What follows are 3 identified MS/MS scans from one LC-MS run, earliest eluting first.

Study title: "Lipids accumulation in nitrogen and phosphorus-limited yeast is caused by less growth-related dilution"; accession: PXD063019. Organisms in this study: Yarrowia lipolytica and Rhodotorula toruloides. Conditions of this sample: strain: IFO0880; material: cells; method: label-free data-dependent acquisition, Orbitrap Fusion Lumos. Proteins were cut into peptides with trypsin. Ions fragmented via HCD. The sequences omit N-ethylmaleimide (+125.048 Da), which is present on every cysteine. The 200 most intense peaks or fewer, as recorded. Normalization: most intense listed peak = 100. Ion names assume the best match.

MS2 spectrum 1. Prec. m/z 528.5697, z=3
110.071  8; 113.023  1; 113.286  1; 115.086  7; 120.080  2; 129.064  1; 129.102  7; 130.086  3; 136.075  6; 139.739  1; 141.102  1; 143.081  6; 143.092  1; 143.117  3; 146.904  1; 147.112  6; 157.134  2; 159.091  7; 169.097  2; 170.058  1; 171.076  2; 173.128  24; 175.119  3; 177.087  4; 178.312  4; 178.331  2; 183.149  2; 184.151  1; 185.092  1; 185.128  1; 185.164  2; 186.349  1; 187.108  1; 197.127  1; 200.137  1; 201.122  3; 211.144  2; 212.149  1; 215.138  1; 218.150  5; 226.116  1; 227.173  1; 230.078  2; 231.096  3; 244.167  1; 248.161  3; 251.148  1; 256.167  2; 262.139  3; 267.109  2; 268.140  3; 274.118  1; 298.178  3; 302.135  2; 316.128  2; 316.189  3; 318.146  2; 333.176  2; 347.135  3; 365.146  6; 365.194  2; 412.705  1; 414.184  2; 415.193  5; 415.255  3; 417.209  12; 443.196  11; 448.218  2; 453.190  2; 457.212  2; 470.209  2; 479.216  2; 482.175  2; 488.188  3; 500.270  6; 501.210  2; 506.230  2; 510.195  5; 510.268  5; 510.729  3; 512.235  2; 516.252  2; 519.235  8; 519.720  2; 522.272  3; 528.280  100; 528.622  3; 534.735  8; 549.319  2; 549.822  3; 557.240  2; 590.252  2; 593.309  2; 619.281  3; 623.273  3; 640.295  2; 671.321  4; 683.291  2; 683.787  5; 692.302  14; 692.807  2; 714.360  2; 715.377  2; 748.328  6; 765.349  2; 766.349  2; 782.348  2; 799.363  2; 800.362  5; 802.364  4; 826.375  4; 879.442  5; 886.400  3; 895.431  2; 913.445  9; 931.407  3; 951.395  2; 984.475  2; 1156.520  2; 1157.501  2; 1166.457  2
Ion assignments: 173.128 = a2, 692.302 = y12++, 519.235 = y5, 110.071 = Imm-H, 534.735 = y10++, 129.102 = y1-H2O, 159.091 = Imm-W, 147.112 = y1, 683.787 = b12++, 218.150 = y2, 802.364 = y8, 931.407 = y9, 130.086 = y1-NH3, 201.122 = b2, 782.348 = b6, 453.190 = int. WEH, 318.146 = b5-H2O++, 590.252 = y11-H2O++, 683.291 = y12-H2O++, 692.807 = y12++ 13C, 516.252 = b4, 316.128 = y6-NH3++, 333.176 = y3
Match: SLWEHEGPEADDAK - almost certain
Mods: none; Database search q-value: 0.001; From protein: BY PROTMAP: gi|472580555|gb|EMS18347.1| carboxylesterase type B [Rhodosporidium toruloides NP11] gi|647401877|emb|CDR48232.1| RHTO0S16e04104g1_1 [Rhodosporidium toruloides] (FGENESH: predicted gene_6.322, A0A0K3CCQ5); Position in protein: 472-485; Stretches of unproven order: S1-L2, W3-E4, G7-E9, A10-D11

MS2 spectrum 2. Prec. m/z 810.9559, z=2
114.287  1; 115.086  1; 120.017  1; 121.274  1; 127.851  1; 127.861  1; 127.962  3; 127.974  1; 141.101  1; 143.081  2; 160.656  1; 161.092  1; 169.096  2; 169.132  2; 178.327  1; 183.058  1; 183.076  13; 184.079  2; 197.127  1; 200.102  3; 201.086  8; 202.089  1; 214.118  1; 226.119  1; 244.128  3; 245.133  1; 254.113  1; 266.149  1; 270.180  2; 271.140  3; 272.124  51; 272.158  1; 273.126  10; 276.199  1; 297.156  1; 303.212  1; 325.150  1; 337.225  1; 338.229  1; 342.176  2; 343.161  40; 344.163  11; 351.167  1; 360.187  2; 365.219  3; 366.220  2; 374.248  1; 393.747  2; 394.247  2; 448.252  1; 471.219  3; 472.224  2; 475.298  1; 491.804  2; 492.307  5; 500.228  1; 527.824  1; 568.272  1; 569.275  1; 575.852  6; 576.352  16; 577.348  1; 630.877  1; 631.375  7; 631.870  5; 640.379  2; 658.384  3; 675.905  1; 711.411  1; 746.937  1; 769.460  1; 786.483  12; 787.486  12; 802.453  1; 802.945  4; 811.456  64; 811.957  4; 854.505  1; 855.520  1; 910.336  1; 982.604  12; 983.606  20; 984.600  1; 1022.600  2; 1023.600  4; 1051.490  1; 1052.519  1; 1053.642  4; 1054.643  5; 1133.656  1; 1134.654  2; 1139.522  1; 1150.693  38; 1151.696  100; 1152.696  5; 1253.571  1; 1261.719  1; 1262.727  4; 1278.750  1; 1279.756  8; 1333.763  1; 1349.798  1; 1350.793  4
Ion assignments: 272.124 = b3, 343.161 = b4, 1150.693 = y11, 183.076 = b2-H2O, 982.604 = y9, 787.486 = y7 13C, 786.483 = y7, 344.163 = b4 13C, 273.126 = b3 13C, 201.086 = b2, 575.852 = y11++, 1053.642 = y10, 244.128 = a3, 271.140 = int. AAQ, 365.219 = int. PAPV, 200.102 = int. AQ, 471.219 = b5, 169.096 = int. PA, 491.804 = y9++, 342.176 = int. AAAQ, 143.081 = int. AA, 640.379 = int. PITTAR, 169.132 = int. PV-CO, 184.079 = b2-H2O 13C, 472.224 = b5 13C, 297.156 = int. AQP, 568.272 = b6, 1278.750 = y12, 475.298 = y4, 1261.719 = y12-NH3, 325.150 = b4-H2O, 197.127 = int. PV, 1133.656 = y11-NH3, 141.101 = int. PA-CO, 569.275 = b6 13C, 630.877 = y12-H2O++, 226.119 = int. QP, 254.113 = b3-H2O, 1349.798 = y13, 374.248 = y3, 769.460 = y7-NH3, 202.089 = b2 13C, 115.086 = int. AA-CO, 214.118 = int. AAA, 245.133 = a3 13C, 266.149 = int. PAP, 303.212 = y2
Match: [Acetyl]-SAAAQPAPVPITTARK - almost certain
Mods: acetylation on the N-terminus; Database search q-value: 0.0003; From protein: GTP-binding protein RAB5 (FGENESH: predicted gene_13.270, A0A0K3CLP3); Position in protein: 2-17; Stretches of unproven order: S1-A2, P8-V9, P10-T12, R15-K16

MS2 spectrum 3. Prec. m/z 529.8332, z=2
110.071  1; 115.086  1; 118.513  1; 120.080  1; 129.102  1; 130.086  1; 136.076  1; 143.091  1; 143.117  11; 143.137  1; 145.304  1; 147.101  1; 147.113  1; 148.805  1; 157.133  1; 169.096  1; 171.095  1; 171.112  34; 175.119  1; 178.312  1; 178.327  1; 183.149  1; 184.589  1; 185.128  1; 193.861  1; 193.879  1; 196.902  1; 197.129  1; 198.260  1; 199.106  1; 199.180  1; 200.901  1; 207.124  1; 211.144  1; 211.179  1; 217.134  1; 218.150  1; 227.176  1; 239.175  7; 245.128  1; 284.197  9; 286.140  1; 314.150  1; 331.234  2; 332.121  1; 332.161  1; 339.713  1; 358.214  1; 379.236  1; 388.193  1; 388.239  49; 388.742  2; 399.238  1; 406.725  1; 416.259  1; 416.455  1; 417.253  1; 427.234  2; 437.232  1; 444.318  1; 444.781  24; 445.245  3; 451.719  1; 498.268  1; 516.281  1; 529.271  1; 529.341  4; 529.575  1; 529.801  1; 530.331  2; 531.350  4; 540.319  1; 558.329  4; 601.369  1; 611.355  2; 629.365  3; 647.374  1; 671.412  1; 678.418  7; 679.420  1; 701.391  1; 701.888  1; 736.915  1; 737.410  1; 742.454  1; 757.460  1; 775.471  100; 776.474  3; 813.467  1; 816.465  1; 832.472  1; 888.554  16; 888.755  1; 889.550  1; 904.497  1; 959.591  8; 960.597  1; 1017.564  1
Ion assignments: 775.471 = y7, 388.239 = y7++, 171.112 = b2, 444.781 = y8++, 888.554 = y8, 143.117 = a2, 284.197 = b3, 959.591 = y9, 678.418 = y6, 558.329 = int. PFSII, 776.474 = y7 13C, 445.245 = int. LPFS, 629.365 = int. PFSIIA, 331.234 = y3, 388.742 = y7++ 13C, 332.161 = int. PFS, 217.134 = int. PF-CO, 147.113 = y1, 218.150 = y2, 245.128 = int. PF, 183.149 = int. LP-CO, 757.460 = y7-H2O, 211.144 = int. LP, 444.318 = y4, 157.133 = int. AL-CO, 185.128 = int. AL, 889.550 = y8 13C, 129.102 = y1-H2O, 199.180 = int. II-CO, 339.713 = y6++, 120.080 = Imm-F, 379.236 = y7-H2O++, 960.597 = y9 13C, 314.150 = int. PFS-H2O, 358.214 = int. LPF, 227.176 = int. II, 679.420 = y6 13C, 130.086 = y1-NH3
Match: VALPFSIIAK - almost certain
Mods: none; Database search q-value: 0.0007; Stretches of unproven order: F5-S6